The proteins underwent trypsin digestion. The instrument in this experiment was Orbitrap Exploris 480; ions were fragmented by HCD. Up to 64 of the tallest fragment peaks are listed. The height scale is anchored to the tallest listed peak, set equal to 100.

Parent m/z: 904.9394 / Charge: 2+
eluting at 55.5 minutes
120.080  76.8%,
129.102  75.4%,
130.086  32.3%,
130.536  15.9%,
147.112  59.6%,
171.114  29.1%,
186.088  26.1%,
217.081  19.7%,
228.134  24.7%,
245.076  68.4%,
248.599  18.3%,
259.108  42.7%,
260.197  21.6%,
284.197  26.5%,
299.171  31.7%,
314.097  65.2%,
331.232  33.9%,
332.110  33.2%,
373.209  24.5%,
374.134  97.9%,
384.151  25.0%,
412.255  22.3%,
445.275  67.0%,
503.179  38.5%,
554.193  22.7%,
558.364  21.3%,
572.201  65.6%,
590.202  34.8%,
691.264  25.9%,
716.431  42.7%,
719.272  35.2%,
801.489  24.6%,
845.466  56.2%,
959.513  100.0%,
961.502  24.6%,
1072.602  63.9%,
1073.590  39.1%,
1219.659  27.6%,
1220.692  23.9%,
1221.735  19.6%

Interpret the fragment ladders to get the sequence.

At charge 2+, a precursor m/z of 904.9394 gives a neutral mass of 1807.864 Da.

y ladder from the C-terminus, baseline water + proton = 19.018:
y1 147.112: +128.094 = K
y2 260.197: +113.085 = L/I
y3 331.232: +71.035 = A
y4 445.275: +114.043 = N
y5 558.364: +113.089 = L/I
y7 716.431: +158.067 = possibly A + S, or G + T (order not shown)
y8 845.466: +129.035 = E
y9 959.513: +114.047 = N
y10 1072.602: +113.089 = L/I
y11 1219.659: +147.057 = F
From the final y ion to the whole peptide (MH+): 589.21 = unidentified residues

b ions, from the N-terminus, starting at a proton (1.007):
b2 259.108: +258.101 = a mass that would fit E + E
b3 374.134: +115.026 = D
b4 503.179: +129.045 = E
b5 590.202: +87.023 = S

The steps fix [gap 258.101]DESFLNE[gap 158.067]LNALK, where a mass stands for residues that they leave open. L = Leu or Ile.

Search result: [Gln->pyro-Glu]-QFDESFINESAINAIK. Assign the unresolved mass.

258.101 = [Gln->pyro-Glu]-QF (calculated 258.100)
158.067 = SA (calculated 158.069)
Peptide mass: 1807.863 Da (calculated).

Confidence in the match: 99%
Labelled peaks:
ion	m/z
y9	959.513
b3	374.134
F immonium	120.080
y1-18	129.102
internal-DE	245.076
y4	445.275
b5-18	572.201
internal-DES-18	314.097
y10	1072.602
y1	147.112
y8	845.466
b2	259.108
y7	716.431
b4	503.179
b6-18	719.272
b5	590.202
y3	331.232
internal-DES	332.110
y1-17	130.086
internal-AIN	299.171
y11	1219.659
internal-NA	186.088
internal-IN	228.134
internal-INAI	412.255
y2	260.197
y5	558.364
internal-ES	217.081